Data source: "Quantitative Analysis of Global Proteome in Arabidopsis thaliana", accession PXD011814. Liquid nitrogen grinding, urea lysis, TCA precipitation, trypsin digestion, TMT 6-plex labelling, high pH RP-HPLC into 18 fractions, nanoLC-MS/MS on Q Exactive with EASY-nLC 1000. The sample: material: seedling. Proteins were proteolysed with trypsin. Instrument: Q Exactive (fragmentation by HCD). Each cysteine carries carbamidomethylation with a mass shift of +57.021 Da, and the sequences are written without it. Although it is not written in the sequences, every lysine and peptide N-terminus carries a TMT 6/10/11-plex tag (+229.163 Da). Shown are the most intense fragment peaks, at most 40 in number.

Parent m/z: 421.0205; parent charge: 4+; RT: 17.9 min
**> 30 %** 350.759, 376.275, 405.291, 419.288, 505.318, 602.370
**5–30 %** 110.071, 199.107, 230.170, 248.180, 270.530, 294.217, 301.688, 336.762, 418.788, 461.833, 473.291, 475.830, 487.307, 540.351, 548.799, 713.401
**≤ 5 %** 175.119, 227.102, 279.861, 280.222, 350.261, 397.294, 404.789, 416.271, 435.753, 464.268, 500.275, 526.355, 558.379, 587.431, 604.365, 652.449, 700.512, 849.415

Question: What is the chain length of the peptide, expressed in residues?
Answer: Number of residues: 8.

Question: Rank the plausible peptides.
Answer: KLHLEPEK
Assignment confidence: almost certain, 99%

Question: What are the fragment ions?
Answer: imm H (110.07), internal EP-CO (199.11), internal EP (227.10), whole tag (230.17), b3³⁺ (279.86), b1²⁺ (294.22), y3²⁺ (301.69), b2²⁺ (350.76), y1 (376.28), b3²⁺ (419.29), b4²⁺ (475.83), y2-H2O (487.31), y2 (505.32), b5²⁺ (540.35), b1 (587.43), y3 (602.37), b2 (700.51), y4-H2O (713.40)

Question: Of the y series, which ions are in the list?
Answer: y1, y2 and y3.